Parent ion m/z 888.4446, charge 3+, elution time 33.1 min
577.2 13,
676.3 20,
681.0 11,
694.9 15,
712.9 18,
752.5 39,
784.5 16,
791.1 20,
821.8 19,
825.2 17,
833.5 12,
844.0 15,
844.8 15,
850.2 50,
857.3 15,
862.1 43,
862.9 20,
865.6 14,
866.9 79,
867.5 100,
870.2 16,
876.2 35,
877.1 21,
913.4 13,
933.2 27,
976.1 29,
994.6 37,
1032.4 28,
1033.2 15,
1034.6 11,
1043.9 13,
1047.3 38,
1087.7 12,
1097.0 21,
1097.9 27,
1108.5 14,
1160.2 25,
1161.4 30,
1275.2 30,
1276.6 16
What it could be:
  DQVKEIAETKM(+15.99)VDLNAADVEAAMR (0.99)
Intensity explained: 66%; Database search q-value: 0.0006; Protein match: Large ribosomal subunit protein uL11 (rplK, A0A2T5IJA7); Position in protein: 103-126; Observed mass: 2662.312 Da
Explained peaks: 866.9 -> y16-H2O++; 850.2 -> y23+++; 862.1 -> y8; 752.5 -> b13++; 1047.3 -> y10; 994.6 -> b18++; 876.2 -> y16++; 1275.2 -> y12; 1161.4 -> y21++; 976.1 -> y18++; 1032.4 -> y19++; 933.2 -> y9; 1160.2 -> y11; 1097.0 -> y20++; 791.1 -> y7; 676.3 -> y6; 862.9 -> y8 iso1; 825.2 -> y15++; 694.9 -> b12++; 1108.5 -> b20++; 865.6 -> b15++; 1043.9 -> b19++; 577.2 -> y5; 913.4 -> b8

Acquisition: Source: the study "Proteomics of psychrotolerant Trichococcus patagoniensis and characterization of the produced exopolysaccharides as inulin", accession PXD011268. The origin of the sample is Trichococcus patagoniensis. Experimental condition: strain: DSM 18806T; material: cells; treatment: growth at 0 °C; extract: French press lysate, in-gel tryptic digest; fraction: gel slice d. Protein digestion was performed with trypsin. For these measurements the instrument was LTQ Orbitrap and fragmentation was done by CID. MS2 resolution: low (0.5 m/z tolerance).